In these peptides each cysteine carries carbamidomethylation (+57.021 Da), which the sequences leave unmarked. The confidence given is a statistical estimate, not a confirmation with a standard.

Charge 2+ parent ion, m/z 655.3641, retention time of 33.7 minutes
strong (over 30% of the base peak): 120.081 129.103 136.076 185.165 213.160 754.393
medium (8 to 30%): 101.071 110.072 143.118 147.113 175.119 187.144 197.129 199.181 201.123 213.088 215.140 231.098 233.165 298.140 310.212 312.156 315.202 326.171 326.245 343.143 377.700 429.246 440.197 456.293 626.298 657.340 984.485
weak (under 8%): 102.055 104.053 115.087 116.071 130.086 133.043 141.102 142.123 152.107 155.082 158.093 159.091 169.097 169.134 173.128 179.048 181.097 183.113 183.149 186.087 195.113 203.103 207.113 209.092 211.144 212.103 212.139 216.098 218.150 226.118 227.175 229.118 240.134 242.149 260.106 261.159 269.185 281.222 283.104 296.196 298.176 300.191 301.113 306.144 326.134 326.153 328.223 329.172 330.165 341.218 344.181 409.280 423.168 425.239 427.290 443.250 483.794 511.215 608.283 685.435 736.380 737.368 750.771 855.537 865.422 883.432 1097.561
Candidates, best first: {"VLLTEPPMNPAK": 0.99}
PTMs: none; Formula: C59H100N14O17S; Calculated monoisotopic mass: 1308.7112 Da; Intensity explained: 65%; Bonds covered: 9 of 11; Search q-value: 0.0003; Order taken from the database: V1-L2, P7-M8
Ion assignments: 185.17 [a2] | 754.39 [y7] | 213.16 [b2] | 129.10 [y1-18] | 197.13 [internal LT-18] | 440.20 [internal PPMN] | 315.20 [y3] | 377.70 [y7^2] | 215.14 [internal LT] | 657.34 [y6] | 310.21 [internal LLT-18] | 326.17 [internal LTE-18] | 231.10 [internal TE] | 147.11 [y1] | 199.18 [internal LL-28] | 343.14 [internal PMN] | 429.25 [y4] | 187.14 [internal LT-28] | 984.49 [y9] | 326.25 [b3] | 213.09 [internal TE-18] | 201.12 [y2-17] | 409.28 [b4-18] | 141.10 [internal PA-28] | 883.43 [y8] | 102.06 [imm(E)] | 130.09 [y1-17] | 104.05 [imm(M)] | 1097.56 [y10] | 227.18 [internal LL] | 865.42 [y8-18] | 203.10 [internal TE-28] | 169.10 [internal PA] | 737.37 [y7-17] | 608.28 [internal PPMNPA] | 212.10 [internal NP] | 427.29 [b4] | 344.18 [internal LTE] | 195.11 [internal PP] | 328.22 [internal LLT] | 326.15 [internal PPM] | 329.17 [y6^2] | 218.15 [y2] | 298.18 [y3-17]

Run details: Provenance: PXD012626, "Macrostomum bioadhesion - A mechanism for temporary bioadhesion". The origin of the sample is Macrostomum lignano. Sample details: strain: DV1. Peptides were produced with trypsin as the protease. MS/MS on Q Exactive, fragmentation by HCD.